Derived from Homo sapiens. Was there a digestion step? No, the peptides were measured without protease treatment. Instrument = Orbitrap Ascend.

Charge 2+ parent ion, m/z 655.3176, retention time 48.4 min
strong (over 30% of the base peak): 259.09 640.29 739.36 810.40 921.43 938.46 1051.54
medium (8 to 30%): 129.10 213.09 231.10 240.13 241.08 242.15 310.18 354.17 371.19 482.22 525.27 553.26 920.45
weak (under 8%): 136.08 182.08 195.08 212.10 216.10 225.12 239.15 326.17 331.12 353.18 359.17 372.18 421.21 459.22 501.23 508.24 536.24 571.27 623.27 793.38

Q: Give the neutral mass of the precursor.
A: M = (m/z − 1.00728) × 2 = 1308.621 Da.

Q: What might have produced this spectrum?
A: EELQAVDSQKY
ID confidence: 0.99

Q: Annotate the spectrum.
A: y1 at 182.08; y2 at 310.18; y4 at 525.27; y5 at 640.29; y6 at 739.36; y7 at 810.40; y8 at 938.46; y9 at 1051.54; b2 at 259.09; b3 at 372.18; b5 at 571.27; y3-NH3 at 421.21; y4-NH3 at 508.24; y5-NH3 at 623.27; y7-NH3 at 793.38; y8-H2O at 920.45; y8-NH3 at 921.43; b2-H2O at 241.08; b3-H2O at 354.17; b4-H2O at 482.22; b5-H2O at 553.26; a2 at 231.10; internal SQ at 216.10; internal LQ at 242.15; internal DSQ at 331.12; internal ELQ-H2O at 353.18; internal ELQ at 371.19; internal DSQK at 459.22; Y immonium at 136.08

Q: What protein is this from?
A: Zinc finger protein 644 (ZNF644, Q9H582), residues 330 to 340.

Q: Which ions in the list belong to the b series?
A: b2, b3 and b5.

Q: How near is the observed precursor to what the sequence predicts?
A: Compared with the calculated m/z (655.3172), the error amounts to +0.7 ppm.

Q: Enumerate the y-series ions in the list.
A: y1, y2, y4, y5, y6, y7, y8 and y9.